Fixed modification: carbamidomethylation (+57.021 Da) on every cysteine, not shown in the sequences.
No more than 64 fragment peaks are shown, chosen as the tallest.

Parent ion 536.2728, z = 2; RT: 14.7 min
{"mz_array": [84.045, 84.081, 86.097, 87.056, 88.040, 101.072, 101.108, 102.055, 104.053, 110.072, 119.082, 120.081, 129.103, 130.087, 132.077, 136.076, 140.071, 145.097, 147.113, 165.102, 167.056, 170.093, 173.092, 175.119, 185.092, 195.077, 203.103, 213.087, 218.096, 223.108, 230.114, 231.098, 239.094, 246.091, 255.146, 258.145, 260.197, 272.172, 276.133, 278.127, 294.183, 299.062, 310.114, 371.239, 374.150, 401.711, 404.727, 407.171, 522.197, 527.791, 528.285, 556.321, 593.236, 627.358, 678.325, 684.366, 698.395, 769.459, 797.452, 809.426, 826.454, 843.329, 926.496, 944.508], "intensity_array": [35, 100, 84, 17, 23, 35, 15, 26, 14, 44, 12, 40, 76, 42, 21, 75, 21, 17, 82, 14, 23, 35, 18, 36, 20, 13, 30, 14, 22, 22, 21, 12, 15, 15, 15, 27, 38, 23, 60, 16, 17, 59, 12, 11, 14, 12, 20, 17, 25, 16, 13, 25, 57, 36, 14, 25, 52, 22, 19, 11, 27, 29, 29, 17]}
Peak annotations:
y7: 698.395
y1: 175.119
y6: 627.358
imm Q-NH3: 84.045
imm Q: 101.072
y8: 826.454
y5: 556.321
y2: 272.172
a2: 218.096
a1: 87.056
y2-NH3: 255.146
b2: 246.091
b3: 374.150
imm M: 104.053
y8-NH3: 809.426
y3: 371.239
Interpretation: NMQAAGQVPR, probability 99%
Modifications: none
Monoisotopic mass: 1070.5291 Da
Intensity explained: 21%
Cleavages seen: 7 of 9
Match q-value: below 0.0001
Order not fixed by the main ion series: N1-M2, G6-Q7

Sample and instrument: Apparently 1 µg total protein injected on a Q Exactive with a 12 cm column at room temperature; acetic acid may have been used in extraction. Digest: trypsin. Fragmentation by HCD.